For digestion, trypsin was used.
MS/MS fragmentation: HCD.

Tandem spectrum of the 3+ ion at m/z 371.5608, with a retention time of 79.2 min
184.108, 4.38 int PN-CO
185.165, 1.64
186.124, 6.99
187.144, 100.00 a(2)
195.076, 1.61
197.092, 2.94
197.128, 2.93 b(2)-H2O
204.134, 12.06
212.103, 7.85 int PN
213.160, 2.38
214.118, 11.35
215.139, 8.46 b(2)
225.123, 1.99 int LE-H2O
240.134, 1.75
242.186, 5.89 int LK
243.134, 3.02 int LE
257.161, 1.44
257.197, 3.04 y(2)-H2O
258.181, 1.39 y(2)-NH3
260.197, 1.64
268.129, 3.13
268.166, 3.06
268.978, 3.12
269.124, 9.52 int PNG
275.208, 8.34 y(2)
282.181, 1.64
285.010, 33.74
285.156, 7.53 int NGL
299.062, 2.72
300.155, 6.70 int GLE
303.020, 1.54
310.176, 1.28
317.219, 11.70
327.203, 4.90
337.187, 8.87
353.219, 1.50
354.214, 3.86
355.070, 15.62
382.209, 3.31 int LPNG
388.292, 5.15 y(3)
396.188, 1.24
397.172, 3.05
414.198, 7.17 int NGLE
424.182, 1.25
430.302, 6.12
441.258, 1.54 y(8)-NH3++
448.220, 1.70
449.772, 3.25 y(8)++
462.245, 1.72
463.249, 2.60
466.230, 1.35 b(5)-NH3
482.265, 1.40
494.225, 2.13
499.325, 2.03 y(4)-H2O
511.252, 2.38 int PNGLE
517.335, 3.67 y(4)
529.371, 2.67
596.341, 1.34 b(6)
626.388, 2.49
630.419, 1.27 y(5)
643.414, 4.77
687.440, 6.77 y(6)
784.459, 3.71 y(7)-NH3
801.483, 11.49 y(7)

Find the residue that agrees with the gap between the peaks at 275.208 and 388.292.
The gap equals 113.084 and corresponds to leucine or isoleucine (L/I), which has a residue mass of 113.084.

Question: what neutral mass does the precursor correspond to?
The neutral mass is 1111.661 Da, from (m/z − 1.00728) × 3.

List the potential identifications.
{"TLPNGLELKK": "near certain, 99%"}

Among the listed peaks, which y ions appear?
y2, y3, y4, y5, y6, y7 and y8.

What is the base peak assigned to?
m/z 187.144 is a(2): the first 2 residues (TL), charge 1+, minus CO.